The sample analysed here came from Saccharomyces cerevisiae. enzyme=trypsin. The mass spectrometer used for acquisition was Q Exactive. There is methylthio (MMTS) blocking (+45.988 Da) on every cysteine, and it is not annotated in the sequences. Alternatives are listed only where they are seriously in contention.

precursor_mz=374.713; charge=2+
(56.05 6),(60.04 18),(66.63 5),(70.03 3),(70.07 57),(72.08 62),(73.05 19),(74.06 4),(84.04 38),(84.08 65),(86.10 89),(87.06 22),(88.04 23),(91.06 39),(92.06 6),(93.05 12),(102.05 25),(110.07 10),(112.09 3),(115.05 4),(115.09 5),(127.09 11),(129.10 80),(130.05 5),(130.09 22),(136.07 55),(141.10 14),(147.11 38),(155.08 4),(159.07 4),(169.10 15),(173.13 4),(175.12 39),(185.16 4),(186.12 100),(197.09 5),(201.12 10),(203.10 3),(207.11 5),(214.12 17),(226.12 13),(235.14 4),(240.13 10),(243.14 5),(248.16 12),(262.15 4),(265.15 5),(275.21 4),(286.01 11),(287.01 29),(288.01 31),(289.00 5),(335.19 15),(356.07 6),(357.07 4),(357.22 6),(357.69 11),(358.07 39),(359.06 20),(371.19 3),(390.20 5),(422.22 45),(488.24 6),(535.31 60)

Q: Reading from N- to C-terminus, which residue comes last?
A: Lysine, i.e. K.

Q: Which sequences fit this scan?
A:
  NVISSTK | 99%

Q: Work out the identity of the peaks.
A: 186.12 = a(2) | 86.10 = L/I immonium | 129.10 = y(1)-H2O | 84.08 = K-NH3 immonium | 72.08 = V immonium | 535.31 = y(5) | 422.22 = y(4) | 147.11 = y(1) | 130.09 = y(1)-NH3 | 87.06 = a(1) | 60.04 = S immonium | 214.12 = b(2) | 335.19 = y(3) | 248.16 = y(2) | 197.09 = b(2)-NH3 | 74.06 = T immonium | 203.10 = y(4)-NH3 2+